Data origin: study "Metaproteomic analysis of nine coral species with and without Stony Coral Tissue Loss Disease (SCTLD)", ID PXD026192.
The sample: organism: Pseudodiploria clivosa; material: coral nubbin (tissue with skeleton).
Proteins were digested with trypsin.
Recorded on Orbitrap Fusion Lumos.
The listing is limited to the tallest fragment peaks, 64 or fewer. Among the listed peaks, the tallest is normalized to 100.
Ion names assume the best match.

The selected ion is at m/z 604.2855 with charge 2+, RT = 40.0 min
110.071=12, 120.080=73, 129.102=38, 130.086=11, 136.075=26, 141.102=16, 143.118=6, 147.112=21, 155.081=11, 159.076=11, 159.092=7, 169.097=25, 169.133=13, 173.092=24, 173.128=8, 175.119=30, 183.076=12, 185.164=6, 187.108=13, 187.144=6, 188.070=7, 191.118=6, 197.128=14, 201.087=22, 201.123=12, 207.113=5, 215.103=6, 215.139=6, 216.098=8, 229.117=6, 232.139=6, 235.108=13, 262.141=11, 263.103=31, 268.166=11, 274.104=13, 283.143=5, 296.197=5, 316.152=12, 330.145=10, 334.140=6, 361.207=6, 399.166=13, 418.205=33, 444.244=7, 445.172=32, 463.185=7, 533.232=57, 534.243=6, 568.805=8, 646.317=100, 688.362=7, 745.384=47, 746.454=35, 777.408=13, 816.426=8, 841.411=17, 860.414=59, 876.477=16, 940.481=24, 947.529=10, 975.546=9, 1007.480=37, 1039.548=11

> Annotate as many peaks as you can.
175.119 -> y1; 418.205 -> y3; 533.232 -> y4; 646.317 -> y5; 745.384 -> y6; 860.414 -> y7; 1007.480 -> y8; 201.087 -> b2; 463.185 -> b4; 183.076 -> b2-H2O; 330.145 -> b3-H2O; 445.172 -> b4-H2O; 173.092 -> a2; 187.108 -> int N[Deamidated]V-CO; 201.123 -> int ID-CO; 215.103 -> int N[Deamidated]V; 229.117 -> int ID; 235.108 -> int FN[Deamidated]-CO; 263.103 -> int FN[Deamidated]; 334.140 -> int AFN[Deamidated]; 120.080 -> Imm-F

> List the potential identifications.
EAFN[Deamidated]VIDQDR [0.99]

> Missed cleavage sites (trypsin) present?
No site was missed.

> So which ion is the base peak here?
m/z 646.317, ion y5, the last 5 residues (IDQDR), charge 1+.

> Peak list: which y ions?
y1, y3, y4, y5, y6, y7 and y8.

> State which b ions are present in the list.
b2 and b4.